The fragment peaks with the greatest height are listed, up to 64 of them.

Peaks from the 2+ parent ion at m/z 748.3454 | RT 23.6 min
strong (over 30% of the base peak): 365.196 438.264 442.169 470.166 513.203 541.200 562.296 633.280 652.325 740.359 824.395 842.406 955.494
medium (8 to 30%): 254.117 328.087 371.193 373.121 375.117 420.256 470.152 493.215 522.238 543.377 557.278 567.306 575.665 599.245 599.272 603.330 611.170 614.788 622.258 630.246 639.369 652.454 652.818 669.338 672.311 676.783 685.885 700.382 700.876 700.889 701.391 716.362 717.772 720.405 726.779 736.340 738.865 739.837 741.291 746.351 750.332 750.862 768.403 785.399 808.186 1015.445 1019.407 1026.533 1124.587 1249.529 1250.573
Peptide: (-18.01)-EM(+15.99)NPALGIDC(+57.02)LHK
Confidence: 0.75
Alternative assignments: another sequence or form (confidence 0.25)
Neutral mass: 1494.676 Da
Fragment annotation:
* 373.121 = b3
* 442.169 = a4
* 470.166 = b4
* 541.200 = b5
* 557.278 = y4
* 562.296 = y10²⁺
* 567.306 = int PALGID
* 672.311 = y5
* 739.837 = p-NH3²⁺
* 785.399 = y6
* 824.395 = b8
* 842.406 = y7
* 955.494 = y8
* 1026.533 = y9

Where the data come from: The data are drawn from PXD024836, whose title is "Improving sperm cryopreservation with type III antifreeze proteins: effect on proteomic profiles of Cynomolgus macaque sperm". Conditions of this sample: organism: Macaca fascicularis; material: sperm. The proteins underwent trypsin digestion. The instrument was timsTOF Pro.